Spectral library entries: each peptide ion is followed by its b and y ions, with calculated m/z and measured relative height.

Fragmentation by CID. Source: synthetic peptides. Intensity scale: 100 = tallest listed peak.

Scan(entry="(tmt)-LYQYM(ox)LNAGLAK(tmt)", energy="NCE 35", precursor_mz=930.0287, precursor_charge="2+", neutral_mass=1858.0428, mass=[343.254,376.276,447.313,506.318,560.397,613.344,617.418,634.376,688.456,758.905,797.440,802.498,915.582,944.475,1057.559,1062.618,1171.602,1225.681,1242.639,1353.740,1412.745,1483.782,1516.803], ab=[56.0,100.0,72.0,40.0,16.0,4.0,84.0,72.0,64.0,4.0,60.0,68.0,48.0,28.0,28.0,24.0,32.0,60.0,32.0,24.0,40.0,48.0,52.0], assignment=["b1","y1","y2","b2","y3","y9^2","y4","b3","y5","y11^2","b4","y6","y7","b5","b6","y8","b7","y9","b8","y10","b10","b11","y11"])

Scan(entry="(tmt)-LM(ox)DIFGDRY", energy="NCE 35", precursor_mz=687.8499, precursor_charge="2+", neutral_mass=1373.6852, mass=[338.182,343.254,490.290,510.231,597.313,605.317,718.401,770.383,865.469,885.410,922.491,1032.446,1037.517], ab=[42.0,6.0,3.0,4.0,19.0,64.0,10.0,100.0,9.0,5.0,3.0,5.0,36.0], assignment=["y2","b1","b2","y4","b8^2","b3","b4","y6","b5","y7","b6","y8","b7"])

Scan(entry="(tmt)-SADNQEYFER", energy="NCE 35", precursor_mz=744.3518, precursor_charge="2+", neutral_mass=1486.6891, mass=[304.162,317.202,388.239,451.230,503.266,614.293,617.309,745.368,871.394,874.410,985.437,1037.474,1100.464,1171.501,1184.542,1313.585], ab=[2.0,11.0,10.0,4.0,100.0,43.0,11.0,2.0,5.0,55.0,98.0,25.0,9.0,10.0,11.0,24.0], assignment=["y2","b1","b2","y3","b3","y4","b4","b5","y6","b6","y7","b7","y8","y9","b8","b9"])

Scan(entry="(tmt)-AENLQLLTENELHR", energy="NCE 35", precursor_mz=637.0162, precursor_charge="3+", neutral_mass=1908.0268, mass=[301.207,312.178,334.677,399.199,425.262,430.250,544.293,554.305,562.807,626.836,657.377,668.347,683.378,740.399,785.435,797.390,804.921,867.965,898.520,1011.522,1112.651,1124.606,1241.694,1597.864], ab=[2.0,12.0,3.0,2.0,12.0,4.0,52.0,15.0,14.0,5.0,21.0,24.0,2.0,1.0,67.0,28.0,2.0,29.0,100.0,36.0,2.0,11.0,2.0,2.0], assignment=["b1","y2","y5^2","y6^2","y3","b2","b3","y4","y9^2","y10^2","b4","y5","y11^2","y12^2","b5","y6","y13^2","b13^2","b6","y8","b8","y9","b9","b12"])

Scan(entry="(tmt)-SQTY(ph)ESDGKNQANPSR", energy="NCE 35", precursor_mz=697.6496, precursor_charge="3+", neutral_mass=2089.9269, mass=[237.127,262.151,272.646,317.202,359.204,393.696,445.261,457.744,473.247,486.254,544.284,546.308,587.284,651.805,653.282,672.342,710.303,773.320,774.332,786.385,789.338,809.851,823.844,866.872,887.873,914.480,915.399,918.381,958.915,971.502,1005.413,1086.529,1120.440,1173.561,1177.461,1302.603,1305.556], ab=[2.0,3.0,3.0,4.0,69.0,12.0,6.0,9.0,55.0,97.0,86.0,33.0,43.0,41.0,65.0,97.0,13.0,3.0,14.0,100.0,25.0,14.0,3.0,77.0,12.0,12.0,6.0,52.0,20.0,7.0,8.0,6.0,88.0,6.0,21.0,1.0,6.0], assignment=["y4^2","y2","y5^2","b1","y3","y7^2","b2","y8^2","y4","y9^2","y5","b3","y11^2","y12^2","b9^2","y6","b10^2","y13^2","b11^2","y7","b4","b12^2","y14^2","b13^2","y15^2","y8","b14^2","b5","b15^2","y9","b6","y10","b7","y11","b8","y12","b9"])